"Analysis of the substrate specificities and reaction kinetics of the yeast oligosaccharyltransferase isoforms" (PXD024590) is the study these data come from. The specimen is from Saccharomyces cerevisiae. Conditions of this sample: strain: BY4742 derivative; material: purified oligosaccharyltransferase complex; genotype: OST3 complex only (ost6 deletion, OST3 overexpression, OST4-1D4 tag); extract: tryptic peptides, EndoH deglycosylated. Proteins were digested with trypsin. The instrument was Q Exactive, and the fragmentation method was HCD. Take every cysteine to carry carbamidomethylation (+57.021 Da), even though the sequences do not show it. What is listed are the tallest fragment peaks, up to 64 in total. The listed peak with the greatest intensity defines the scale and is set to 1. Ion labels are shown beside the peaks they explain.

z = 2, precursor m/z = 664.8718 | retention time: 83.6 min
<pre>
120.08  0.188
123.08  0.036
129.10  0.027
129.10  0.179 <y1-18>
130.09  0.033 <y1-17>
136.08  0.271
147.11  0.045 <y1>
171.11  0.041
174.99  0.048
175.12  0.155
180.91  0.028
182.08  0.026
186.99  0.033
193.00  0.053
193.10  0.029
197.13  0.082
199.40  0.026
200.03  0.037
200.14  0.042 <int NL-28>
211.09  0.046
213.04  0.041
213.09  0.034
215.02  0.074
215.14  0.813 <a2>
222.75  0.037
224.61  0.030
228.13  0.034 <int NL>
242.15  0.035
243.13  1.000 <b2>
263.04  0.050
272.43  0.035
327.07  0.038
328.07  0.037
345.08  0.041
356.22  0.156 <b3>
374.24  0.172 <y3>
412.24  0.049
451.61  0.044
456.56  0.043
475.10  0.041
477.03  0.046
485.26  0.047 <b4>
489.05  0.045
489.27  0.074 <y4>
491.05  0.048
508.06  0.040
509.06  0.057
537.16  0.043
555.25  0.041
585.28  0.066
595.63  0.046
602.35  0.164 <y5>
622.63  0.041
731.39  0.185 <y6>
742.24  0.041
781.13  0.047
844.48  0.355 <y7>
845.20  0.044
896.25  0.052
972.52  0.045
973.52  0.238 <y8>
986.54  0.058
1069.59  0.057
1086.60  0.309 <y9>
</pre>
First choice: LELELELDNLK
Confidence: firm
Calculated monoisotopic mass: 1327.7235 Da; Explained intensity: 60%